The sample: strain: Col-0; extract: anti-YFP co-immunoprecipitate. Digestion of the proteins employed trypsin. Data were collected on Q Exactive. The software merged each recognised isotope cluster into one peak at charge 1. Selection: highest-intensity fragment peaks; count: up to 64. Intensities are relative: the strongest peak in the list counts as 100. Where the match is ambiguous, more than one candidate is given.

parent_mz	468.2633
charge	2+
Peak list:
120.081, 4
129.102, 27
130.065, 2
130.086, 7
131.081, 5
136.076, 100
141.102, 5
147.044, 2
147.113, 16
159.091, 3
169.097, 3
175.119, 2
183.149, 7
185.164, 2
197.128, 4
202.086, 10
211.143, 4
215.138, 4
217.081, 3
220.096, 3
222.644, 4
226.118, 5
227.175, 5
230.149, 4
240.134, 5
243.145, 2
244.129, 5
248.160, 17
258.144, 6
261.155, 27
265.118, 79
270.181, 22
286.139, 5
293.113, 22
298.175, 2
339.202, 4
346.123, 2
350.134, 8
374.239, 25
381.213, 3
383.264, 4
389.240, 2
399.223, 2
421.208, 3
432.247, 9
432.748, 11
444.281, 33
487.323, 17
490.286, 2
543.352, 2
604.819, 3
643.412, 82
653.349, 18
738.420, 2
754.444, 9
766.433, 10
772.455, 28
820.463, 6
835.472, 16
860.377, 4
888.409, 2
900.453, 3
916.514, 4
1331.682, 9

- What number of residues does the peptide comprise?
  8 residues in total.

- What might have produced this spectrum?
  YEGVILNK
Reliability: 0.99

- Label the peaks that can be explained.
  129.102: y1-H2O, 130.086: y1-NH3, 136.076: imm(Y), 147.113: y1, 227.175: internal-IL, 243.145: y2-H2O, 244.129: y2-NH3, 261.155: y2, 265.118: a2, 270.181: internal-GVI, 286.139: internal-EGV, 293.113: b2, 350.134: b3, 374.239: y3, 383.264: internal-GVIL, 399.223: internal-EGVI, 487.323: y4, 643.412: y6, 754.444: y7-H2O, 772.455: y7

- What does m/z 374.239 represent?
  m/z 374.239 represents y3, namely the last 3 residues (LNK), charge 1+.

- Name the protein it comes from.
  Large ribosomal subunit protein uL5z (RPL11A, P42795), residues 169 to 176; number of other genes with the same peptide: 5.

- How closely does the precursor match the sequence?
  The calculated m/z is 468.2635, so the error is -0.4 ppm.